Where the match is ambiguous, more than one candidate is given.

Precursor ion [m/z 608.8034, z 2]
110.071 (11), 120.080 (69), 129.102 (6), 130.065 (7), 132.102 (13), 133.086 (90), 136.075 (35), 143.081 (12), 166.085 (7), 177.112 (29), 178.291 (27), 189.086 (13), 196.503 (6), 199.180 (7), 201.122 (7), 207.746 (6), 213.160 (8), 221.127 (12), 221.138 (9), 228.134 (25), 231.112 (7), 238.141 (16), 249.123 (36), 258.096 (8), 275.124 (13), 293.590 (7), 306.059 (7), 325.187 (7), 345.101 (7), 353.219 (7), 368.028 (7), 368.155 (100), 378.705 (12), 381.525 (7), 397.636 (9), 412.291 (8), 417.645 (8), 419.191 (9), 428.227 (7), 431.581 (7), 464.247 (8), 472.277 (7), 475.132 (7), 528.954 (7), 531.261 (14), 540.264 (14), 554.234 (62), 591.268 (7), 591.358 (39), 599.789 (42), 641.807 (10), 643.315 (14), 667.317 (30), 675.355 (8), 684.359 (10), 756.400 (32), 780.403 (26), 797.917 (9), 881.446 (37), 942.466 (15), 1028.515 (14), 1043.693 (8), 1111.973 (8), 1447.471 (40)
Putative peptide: STFTLLWPS(fo)H
Probability: 85%
Not ruled out: n/a
Modifications: formylation on S9 | Formula: C58H81N13O16 | Calculated mass: 1215.5924 Da | Intensity explained: 36% | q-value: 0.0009 | Protein match: Unconventional myosin-Ig (Myo1g, Q5SUA5) | Protein positions: 1015-1024 | Protein's organism: Mus musculus
Labelled peaks:
| m/z | ion |
|---|---|
| 110.07 | imm. H |
| 120.08 | imm. F |
| 189.09 | b2 |
| 368.16 | y3 |
| 419.19 | b4-H2O |
| 554.23 | y4 |
| 599.79 | precursor-H2O++ |
| 667.32 | y5 |
| 780.40 | y6 |
| 881.45 | y7 |
| 1028.52 | y8 |

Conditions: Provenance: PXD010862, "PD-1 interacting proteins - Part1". The sample originates from Mus musculus. Experimental condition: material: CD4+ effector T cells; extract: Strep-Tactin affinity purification of PD-1 complexes. The protease used was trypsin. Spectra from Orbitrap Fusion Lumos. These are deconvoluted peaks, so an ion of higher charge, the precursor included, can appear at its 1+ m/z.